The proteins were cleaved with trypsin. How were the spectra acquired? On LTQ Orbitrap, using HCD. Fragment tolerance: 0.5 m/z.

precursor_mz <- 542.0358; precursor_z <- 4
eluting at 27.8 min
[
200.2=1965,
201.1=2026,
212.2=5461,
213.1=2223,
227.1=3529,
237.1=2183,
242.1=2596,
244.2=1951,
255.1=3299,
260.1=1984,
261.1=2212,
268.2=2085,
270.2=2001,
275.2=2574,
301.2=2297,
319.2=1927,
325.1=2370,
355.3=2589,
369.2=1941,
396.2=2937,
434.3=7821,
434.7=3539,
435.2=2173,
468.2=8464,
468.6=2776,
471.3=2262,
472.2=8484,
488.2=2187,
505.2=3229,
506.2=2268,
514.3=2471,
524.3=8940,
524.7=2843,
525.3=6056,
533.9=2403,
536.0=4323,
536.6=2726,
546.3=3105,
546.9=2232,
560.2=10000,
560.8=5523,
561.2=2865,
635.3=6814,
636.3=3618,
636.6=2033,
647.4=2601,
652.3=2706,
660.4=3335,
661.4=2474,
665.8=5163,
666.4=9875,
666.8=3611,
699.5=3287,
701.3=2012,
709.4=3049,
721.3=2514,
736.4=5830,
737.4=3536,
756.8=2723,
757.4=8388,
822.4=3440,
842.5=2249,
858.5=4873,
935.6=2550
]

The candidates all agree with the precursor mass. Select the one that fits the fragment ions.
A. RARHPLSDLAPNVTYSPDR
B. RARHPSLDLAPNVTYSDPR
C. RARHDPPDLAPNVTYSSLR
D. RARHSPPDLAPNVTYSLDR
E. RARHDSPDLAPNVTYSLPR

E, that is, RARHDSPDLAPNVTYSLPR. b and y ion matches: 9 for A, 8 for B, 5 for C, 6 for D and 16 for E.

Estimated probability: 0.99
Fragment ions: y4 = 472.2, y5 = 635.3, y6 = 736.4, y9^2 = 524.3, b4^2 = 261.1, b8 = 935.6, b8^2 = 468.2, b9^2 = 524.7, b10^2 = 560.2, b12^2 = 665.8, a2 = 200.2, y6 iso1 = 737.4